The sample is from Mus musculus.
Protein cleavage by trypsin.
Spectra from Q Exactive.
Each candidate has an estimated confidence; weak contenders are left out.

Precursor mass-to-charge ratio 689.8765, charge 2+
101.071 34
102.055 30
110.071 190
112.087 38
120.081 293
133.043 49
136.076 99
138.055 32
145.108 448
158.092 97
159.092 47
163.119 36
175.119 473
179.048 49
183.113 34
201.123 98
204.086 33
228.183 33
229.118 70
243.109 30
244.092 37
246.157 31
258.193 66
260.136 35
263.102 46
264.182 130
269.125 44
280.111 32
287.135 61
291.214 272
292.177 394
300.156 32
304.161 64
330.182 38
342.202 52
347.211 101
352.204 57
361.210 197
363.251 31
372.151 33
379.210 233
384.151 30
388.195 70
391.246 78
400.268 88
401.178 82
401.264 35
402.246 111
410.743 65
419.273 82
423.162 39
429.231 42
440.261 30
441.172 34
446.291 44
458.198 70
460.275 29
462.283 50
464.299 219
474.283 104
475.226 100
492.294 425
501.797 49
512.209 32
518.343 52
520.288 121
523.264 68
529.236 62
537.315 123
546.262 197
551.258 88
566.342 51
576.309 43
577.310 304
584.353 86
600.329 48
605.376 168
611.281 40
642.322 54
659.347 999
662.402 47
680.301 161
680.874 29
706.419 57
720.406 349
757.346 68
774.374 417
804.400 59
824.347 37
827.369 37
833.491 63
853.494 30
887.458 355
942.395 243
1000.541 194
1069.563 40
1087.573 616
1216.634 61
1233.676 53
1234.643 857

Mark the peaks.
175.119: y1; 304.161: y2; 475.226: y4; 546.262: y5; 659.347: y6; 774.374: y7; 887.458: y8; 1000.541: y9; 1087.573: y10; 292.177: b1; 379.210: b2; 492.294: b3; 605.376: b4; 720.406: b5; 833.491: b6; 158.092: y1-NH3; 287.135: y2-NH3; 401.178: y3-NH3; 458.198: y4-NH3; 529.236: y5-NH3; 642.322: y6-NH3; 757.346: y7-NH3; 1069.563: y10-H2O; 474.283: b3-H2O; 264.182: a1; 464.299: a3; 680.874: precursor-H2O++; 183.113: int SL-H2O; 201.123: int SL; 229.118: int ID; 243.109: int AGN; 244.092: int NE; 300.156: int DLA; 342.202: int LID; 372.151: int AGNE; 429.231: int SLID; 102.055: immonium E; 112.087: immonium R-NH3; 120.081: immonium F; 145.108: intact tag

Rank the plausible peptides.
1. [iTRAQ4plex]-FSLIDLAGNER (firm, 99%)

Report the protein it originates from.
Kinesin-like protein KIF2A (Kif2a, P28740), residues 452 to 462.

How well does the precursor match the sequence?
Calc. m/z 689.8760, error +0.7 ppm.

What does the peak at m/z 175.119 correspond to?
m/z: 175.119 | Ion: y1 | Description: the last residue (R), charge 1+